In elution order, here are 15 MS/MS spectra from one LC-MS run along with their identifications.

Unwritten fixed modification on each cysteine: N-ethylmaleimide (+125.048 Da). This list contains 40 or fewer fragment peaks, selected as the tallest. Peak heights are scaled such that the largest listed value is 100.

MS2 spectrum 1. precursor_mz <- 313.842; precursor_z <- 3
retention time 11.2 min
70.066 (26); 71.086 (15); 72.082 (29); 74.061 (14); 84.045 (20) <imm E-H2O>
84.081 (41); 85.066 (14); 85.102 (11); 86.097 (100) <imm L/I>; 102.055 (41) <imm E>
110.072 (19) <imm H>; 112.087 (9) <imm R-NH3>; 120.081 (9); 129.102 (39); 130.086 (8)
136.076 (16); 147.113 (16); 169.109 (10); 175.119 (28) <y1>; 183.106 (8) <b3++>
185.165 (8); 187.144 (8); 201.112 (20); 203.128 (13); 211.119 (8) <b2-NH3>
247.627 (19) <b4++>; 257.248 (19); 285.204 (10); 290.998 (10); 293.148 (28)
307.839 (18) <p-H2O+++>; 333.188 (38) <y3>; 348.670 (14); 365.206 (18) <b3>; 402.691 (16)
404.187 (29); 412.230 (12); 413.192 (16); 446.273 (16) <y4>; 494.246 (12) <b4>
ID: ARHELSAR
ID confidence: 98%
Could also be: n/a
Share of listed intensity explained: 44%
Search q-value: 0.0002

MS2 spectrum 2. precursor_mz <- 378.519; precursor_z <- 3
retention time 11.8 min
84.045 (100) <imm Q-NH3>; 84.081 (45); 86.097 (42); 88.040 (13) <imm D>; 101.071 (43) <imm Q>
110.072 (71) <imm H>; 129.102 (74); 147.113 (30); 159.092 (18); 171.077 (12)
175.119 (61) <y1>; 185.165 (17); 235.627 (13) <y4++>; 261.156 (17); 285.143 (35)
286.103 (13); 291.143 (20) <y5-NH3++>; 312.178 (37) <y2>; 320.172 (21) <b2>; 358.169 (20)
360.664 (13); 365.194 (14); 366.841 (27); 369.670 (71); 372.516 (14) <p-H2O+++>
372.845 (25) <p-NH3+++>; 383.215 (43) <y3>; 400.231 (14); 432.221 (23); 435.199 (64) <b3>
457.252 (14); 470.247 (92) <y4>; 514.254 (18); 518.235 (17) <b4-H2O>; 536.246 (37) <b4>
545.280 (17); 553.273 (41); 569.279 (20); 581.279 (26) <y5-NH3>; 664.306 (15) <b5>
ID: RYDTQSAHR
ID confidence: 99%
Could also be: n/a
Share of listed intensity explained: 55%
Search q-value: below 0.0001

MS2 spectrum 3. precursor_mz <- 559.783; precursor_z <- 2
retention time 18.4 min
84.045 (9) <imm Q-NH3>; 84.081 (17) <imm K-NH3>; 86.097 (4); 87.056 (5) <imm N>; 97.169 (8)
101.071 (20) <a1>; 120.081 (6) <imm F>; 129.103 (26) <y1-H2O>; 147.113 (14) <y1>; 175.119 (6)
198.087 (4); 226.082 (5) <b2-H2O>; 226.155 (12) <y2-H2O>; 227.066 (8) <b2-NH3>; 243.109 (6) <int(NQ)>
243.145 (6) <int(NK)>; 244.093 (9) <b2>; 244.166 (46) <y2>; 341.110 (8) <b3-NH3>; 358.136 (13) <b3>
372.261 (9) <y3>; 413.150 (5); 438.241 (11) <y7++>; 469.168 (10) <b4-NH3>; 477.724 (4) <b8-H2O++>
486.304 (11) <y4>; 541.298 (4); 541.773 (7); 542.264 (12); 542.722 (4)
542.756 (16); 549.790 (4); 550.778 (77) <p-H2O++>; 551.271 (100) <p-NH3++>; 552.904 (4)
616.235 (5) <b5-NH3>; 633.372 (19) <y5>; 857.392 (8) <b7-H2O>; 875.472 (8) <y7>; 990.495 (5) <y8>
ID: QDNQFNKPK
ID confidence: 99%
Could also be: n/a
Share of listed intensity explained: 86%
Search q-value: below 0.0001
From protein: Insulin-degrading enzyme (Ide, P22817)
Position in protein: 536-544

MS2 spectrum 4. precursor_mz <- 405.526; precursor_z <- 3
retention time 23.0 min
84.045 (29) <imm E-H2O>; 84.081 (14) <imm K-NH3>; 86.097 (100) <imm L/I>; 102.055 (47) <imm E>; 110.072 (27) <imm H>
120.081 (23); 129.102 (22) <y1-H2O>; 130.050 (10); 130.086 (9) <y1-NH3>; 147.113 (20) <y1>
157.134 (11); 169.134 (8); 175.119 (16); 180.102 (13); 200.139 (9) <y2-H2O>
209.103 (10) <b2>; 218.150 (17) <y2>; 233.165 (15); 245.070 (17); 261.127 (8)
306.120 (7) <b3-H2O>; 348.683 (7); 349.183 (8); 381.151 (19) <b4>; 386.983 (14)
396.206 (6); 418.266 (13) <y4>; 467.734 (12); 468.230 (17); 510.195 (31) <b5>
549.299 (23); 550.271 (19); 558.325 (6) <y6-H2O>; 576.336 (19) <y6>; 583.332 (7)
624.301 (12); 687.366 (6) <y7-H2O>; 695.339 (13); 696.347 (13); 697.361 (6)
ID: HADGEEGTSLAK
ID confidence: 99%
Could also be: n/a
Share of listed intensity explained: 59%
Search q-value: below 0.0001
From protein: Protein clueless (clu, A1ZAB5)
Position in protein: 831-842

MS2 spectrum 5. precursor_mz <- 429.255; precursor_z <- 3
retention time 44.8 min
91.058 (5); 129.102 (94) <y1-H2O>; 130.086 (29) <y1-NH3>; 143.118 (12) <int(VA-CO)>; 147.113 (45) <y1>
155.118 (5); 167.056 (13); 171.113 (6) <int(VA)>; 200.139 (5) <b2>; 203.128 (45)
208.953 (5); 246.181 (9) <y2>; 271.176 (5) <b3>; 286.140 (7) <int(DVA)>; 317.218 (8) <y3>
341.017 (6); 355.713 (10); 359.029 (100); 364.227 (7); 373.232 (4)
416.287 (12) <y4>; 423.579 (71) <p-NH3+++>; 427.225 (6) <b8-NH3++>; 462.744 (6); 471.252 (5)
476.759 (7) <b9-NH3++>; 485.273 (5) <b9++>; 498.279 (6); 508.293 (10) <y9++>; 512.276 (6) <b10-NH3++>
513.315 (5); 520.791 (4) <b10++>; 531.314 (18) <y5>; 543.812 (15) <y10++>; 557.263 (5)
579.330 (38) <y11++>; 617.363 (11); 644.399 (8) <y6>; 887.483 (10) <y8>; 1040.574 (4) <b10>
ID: KAAKDQIDVAVK
ID confidence: 99%
Could also be: n/a
Share of listed intensity explained: 65%
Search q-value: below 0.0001

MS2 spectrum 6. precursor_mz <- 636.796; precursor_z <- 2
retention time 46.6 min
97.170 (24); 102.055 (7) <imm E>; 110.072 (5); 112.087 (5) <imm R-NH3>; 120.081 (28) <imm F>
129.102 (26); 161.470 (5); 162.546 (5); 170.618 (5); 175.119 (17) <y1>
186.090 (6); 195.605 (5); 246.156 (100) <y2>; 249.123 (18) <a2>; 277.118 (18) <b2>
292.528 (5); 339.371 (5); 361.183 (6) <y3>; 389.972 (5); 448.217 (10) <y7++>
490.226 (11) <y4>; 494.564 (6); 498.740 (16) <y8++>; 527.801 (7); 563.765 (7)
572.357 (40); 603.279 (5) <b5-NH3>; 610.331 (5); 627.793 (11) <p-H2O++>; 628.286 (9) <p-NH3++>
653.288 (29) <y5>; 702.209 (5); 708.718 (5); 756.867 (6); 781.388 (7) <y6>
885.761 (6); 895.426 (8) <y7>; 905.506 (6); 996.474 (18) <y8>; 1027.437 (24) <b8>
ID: FETNKYEDAR
ID confidence: 99%
Could also be: n/a
Share of listed intensity explained: 65%
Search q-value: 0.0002
From protein: tRNA (cytosine(34)-C(5))-methyltransferase (Nsun2, Q9W4M9)
Position in protein: 678-687

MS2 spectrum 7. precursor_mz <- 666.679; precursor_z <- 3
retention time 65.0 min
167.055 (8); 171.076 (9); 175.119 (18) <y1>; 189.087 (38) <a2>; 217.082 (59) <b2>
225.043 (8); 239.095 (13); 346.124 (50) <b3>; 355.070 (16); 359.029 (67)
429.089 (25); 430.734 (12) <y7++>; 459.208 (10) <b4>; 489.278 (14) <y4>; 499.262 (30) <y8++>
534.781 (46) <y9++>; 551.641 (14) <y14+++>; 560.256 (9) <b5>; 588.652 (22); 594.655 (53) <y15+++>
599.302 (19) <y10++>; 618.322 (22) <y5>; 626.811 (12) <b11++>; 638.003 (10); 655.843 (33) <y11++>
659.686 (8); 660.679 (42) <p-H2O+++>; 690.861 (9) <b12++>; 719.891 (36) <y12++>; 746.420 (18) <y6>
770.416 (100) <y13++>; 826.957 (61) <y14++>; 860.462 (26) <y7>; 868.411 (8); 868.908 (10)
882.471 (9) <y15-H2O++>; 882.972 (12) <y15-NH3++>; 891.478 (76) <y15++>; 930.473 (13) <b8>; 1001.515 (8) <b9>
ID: SEELTKLEAHNKENISR
ID confidence: 99%
Could also be: n/a
Share of listed intensity explained: 81%
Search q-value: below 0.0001

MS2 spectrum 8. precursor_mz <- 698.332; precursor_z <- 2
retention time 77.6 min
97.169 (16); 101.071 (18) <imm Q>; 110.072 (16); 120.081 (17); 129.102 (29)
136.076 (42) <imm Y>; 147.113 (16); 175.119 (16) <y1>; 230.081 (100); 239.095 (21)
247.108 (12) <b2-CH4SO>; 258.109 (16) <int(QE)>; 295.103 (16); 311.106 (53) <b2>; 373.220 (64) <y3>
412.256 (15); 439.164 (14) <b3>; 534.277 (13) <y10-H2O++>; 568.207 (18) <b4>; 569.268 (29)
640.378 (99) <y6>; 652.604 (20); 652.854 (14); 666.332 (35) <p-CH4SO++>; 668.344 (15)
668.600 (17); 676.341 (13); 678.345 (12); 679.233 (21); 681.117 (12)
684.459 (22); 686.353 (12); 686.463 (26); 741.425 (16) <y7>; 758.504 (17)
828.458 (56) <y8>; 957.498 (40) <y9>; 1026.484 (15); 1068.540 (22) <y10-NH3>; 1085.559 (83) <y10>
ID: YM(ox)QESTPGLPTR
ID confidence: 99%
Could also be: n/a
Share of listed intensity explained: 56%
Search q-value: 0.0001
From protein: Histone acetyltransferase MOF (mof, O02193)
Position in protein: 284-295

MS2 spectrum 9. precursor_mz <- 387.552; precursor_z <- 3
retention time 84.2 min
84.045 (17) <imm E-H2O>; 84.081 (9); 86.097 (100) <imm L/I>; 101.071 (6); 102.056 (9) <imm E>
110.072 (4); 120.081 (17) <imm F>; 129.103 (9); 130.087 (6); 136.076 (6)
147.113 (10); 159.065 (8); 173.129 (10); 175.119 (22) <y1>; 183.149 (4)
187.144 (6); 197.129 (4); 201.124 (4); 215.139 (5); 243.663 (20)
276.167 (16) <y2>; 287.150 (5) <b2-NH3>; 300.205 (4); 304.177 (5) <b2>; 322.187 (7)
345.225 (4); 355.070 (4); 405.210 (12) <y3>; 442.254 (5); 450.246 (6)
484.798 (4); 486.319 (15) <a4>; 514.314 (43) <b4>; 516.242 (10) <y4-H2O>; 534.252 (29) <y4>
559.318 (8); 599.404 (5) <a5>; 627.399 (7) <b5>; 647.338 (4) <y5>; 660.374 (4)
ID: FRPIIEETR
ID confidence: 99%
Could also be: n/a
Share of listed intensity explained: 67%
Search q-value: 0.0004
From protein: non-specific serine/threonine protein kinase (sti, M9PI41)
Position in protein: 96-104

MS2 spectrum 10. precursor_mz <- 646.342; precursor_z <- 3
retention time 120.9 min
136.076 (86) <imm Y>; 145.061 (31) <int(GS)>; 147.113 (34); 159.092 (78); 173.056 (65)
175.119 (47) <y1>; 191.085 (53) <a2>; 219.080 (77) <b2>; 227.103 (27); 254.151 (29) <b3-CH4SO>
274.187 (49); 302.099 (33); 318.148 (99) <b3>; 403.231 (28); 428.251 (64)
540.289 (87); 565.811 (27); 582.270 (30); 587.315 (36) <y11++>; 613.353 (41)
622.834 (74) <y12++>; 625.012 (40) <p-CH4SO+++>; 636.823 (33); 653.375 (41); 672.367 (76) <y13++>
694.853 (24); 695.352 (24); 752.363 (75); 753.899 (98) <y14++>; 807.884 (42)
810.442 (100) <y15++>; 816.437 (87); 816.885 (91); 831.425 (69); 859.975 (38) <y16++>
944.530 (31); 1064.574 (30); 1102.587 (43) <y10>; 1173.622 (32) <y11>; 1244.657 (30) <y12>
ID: M(ox)AVIYVAAGQEDKGSILR
ID confidence: 90%
Could also be: n/a
Share of listed intensity explained: 47%
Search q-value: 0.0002

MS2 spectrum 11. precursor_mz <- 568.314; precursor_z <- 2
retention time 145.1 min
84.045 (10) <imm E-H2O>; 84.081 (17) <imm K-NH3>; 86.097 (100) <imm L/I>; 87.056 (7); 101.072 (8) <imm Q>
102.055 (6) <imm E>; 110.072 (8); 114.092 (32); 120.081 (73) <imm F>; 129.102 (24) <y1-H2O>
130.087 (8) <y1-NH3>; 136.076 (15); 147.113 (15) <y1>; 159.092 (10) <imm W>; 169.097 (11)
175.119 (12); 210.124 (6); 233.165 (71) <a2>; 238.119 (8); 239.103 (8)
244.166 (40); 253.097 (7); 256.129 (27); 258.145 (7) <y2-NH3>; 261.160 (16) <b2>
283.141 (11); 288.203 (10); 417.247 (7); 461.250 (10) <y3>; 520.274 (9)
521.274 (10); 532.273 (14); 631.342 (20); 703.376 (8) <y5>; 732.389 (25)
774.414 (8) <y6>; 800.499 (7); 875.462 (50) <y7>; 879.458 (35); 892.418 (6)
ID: FITAELWQK
ID confidence: 90%
Could also be: n/a
Share of listed intensity explained: 57%
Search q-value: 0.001

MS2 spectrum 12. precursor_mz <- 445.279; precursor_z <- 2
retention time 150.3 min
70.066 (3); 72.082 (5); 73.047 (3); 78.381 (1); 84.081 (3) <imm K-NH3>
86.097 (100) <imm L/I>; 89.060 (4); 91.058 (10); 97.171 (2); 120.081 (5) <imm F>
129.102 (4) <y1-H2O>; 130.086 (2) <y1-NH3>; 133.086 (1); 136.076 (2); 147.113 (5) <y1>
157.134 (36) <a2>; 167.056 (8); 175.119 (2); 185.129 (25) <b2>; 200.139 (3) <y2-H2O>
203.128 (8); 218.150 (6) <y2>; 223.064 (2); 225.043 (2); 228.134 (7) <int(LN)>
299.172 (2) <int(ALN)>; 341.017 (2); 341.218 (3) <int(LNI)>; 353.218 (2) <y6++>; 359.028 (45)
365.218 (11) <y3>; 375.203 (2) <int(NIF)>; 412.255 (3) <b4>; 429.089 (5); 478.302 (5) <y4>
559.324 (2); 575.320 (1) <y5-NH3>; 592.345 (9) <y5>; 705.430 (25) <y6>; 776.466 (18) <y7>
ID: LALNIFAK
ID confidence: 99%
Could also be: n/a
Share of listed intensity explained: 72%
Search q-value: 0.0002
From protein: Ribosome quality control complex subunit NEMF homolog (Clbn, Q9VBX1)
Position in protein: 945-952

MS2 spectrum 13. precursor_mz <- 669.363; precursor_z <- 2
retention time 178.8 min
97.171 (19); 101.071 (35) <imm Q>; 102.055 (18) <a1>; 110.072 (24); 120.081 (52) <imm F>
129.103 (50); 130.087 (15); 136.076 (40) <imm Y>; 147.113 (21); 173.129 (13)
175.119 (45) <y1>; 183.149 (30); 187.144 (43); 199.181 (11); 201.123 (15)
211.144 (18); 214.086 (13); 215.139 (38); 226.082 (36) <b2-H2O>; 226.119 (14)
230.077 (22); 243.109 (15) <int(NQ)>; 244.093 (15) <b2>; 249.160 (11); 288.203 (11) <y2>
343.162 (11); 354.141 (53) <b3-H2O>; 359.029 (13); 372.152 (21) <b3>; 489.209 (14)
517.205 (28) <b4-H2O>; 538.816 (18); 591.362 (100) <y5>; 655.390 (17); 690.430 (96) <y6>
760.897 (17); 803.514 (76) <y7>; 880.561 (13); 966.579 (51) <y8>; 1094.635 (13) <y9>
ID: ENQYLVGFVLR
ID confidence: 99%
Could also be: n/a
Share of listed intensity explained: 61%
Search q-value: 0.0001

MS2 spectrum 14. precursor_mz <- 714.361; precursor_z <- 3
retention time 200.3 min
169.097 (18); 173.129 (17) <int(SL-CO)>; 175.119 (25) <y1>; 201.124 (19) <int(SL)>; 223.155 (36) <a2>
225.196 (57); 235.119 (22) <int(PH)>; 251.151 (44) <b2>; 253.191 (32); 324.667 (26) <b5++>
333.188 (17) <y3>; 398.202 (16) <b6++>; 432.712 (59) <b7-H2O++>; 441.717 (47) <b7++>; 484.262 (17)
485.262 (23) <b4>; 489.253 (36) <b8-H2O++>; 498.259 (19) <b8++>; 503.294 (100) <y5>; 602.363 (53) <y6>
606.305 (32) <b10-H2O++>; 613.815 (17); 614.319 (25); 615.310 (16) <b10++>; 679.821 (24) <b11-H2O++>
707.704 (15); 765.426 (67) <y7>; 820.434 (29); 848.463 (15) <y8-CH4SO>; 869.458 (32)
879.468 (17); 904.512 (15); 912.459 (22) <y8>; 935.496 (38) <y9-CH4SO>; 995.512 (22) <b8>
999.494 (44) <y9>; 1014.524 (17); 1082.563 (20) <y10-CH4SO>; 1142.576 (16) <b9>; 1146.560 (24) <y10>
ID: HLPHYFSLFSM(ox)YVGLGTR
ID confidence: 99%
Could also be: n/a
Share of listed intensity explained: 76%
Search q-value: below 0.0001
From protein: Probable ubiquitin carboxyl-terminal hydrolase FAF (faf, P55824)
Position in protein: 2264-2281

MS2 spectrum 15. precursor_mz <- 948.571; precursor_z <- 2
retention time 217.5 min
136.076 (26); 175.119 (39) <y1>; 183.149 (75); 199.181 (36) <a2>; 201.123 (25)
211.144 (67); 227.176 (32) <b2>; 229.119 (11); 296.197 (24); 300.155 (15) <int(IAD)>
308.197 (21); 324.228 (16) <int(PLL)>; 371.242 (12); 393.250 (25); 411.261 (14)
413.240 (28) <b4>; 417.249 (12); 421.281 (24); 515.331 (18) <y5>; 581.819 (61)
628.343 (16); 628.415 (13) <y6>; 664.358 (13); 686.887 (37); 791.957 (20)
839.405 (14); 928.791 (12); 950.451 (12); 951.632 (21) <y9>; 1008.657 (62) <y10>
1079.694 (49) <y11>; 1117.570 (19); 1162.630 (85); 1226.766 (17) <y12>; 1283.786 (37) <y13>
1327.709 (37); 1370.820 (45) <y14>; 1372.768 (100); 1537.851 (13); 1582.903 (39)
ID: LIADLSGFAGPLLLGGLLR
ID confidence: 99%
Could also be: n/a
Share of listed intensity explained: 34%
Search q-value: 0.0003
From protein: LD42916p (Dmel\CG7806, Q9VLP5)
Position in protein: 305-323

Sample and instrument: Species: Drosophila melanogaster. Recorded for this sample: strain: S2R+; material: cells; genotype: control knockdown (lacZ dsRNA). For digestion, trypsin was used. Mass spectrometer Q Exactive Plus, fragmentation HCD.